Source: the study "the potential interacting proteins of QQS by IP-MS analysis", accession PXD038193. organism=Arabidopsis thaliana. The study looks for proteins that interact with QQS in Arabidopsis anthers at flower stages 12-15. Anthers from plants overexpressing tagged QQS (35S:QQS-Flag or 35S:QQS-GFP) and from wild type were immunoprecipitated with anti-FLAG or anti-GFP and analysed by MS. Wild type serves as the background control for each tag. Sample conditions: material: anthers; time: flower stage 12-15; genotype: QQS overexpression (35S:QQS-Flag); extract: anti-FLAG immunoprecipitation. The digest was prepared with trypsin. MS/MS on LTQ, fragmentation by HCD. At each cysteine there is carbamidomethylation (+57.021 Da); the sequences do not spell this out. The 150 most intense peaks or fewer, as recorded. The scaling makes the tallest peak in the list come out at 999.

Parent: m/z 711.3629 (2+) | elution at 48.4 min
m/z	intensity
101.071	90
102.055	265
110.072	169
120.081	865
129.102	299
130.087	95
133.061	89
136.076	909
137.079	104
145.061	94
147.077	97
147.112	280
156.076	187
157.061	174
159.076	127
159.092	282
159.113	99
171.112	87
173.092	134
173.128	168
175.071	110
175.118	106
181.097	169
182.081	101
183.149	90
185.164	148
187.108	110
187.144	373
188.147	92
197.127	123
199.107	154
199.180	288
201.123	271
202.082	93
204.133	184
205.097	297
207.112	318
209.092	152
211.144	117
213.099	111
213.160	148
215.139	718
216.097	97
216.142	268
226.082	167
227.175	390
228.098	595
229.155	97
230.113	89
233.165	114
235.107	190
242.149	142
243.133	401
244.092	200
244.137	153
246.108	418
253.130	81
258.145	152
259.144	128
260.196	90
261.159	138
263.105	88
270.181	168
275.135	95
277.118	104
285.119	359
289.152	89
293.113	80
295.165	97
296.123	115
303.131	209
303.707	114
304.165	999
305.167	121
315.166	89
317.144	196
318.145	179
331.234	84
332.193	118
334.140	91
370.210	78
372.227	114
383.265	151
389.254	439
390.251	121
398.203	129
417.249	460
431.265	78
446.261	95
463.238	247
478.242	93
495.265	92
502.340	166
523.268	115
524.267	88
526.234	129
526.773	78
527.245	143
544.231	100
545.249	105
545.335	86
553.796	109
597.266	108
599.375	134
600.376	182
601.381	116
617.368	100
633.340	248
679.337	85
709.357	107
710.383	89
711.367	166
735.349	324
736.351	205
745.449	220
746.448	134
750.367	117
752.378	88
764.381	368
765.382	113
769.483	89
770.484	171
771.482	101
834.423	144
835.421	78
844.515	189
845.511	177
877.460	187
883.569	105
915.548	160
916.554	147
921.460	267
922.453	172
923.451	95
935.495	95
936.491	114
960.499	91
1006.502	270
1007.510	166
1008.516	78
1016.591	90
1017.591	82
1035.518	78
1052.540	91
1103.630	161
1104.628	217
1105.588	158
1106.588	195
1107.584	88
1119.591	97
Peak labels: 147.112 y1 +K, 204.133 y2 +G, 332.193 y3 +Q, 463.238 y4 +M, 633.340 y6 +GL, 764.381 y7 +M, 877.460 y8 +I, 1006.502 y9 +E, 1119.591 y10 +I, 145.061 b2 +SG, 202.082 b3 +G, 303.131 b4 +T, 545.249 b6 +IE, 129.102 y1-H2O, 130.087 y1-NH3, 187.108 y2-NH3, 315.166 y3-NH3, 285.119 b4-H2O, 398.203 b5-H2O, 527.245 b6-H2O, 275.135 a4, 101.071 imm(Q), 102.055 imm(E), 765.382 y7 M+1, 1007.510 y9 M+1, 1008.516 y9 M+2
Sequences that fit:
* SGGTIEIMGLMQGK: near certain, 98%
Mods: none
Calculated monoisotopic mass: 1420.7054 Da
Error: +4.1 ppm
Backbone bonds with an ion: 11 of 13
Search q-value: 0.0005